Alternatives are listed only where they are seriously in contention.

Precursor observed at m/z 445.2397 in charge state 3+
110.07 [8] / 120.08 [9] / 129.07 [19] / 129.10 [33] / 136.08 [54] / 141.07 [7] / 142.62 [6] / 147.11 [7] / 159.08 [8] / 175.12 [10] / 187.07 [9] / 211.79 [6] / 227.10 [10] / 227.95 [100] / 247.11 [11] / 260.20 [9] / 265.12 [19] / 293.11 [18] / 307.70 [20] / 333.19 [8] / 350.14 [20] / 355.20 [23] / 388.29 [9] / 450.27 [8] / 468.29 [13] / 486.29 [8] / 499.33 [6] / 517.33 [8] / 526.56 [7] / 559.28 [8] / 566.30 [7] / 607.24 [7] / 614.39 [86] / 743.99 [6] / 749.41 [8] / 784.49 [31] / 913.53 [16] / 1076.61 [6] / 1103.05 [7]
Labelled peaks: b2 129.07, y1-H2O 129.10, imm. Y 136.08, y1 147.11, int GE-CO 159.08, int GE 187.07, int PE 227.10, y2 260.20, int EY-CO 265.12, int EY 293.11, y5^2 307.70, int GEY 350.14, int PEK 355.20, y3 388.29, int LPEK 468.29, y4-H2O 499.33, y4 517.33, b6 607.24, y5 614.39, y7 784.49, y8 913.53, y9 1076.61
Potential peptides:
- AGEYEGLPEKLK (near certain, 99%)
Chemical formula: C60H96N14O20
Calculated mass: 1332.6925 Da
Mass error: +3.5 ppm
Intensity explained: 66%
Cleavages seen: 10 of 11
Residues the ladder does not order: A1-G2

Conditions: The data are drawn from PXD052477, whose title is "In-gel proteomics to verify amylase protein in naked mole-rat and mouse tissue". Species in the dataset: Mus musculus and Heterocephalus glaber. The proteins underwent trypsin digestion. The fragmentation method was HCD, and the measurements were made on Orbitrap Exploris 480.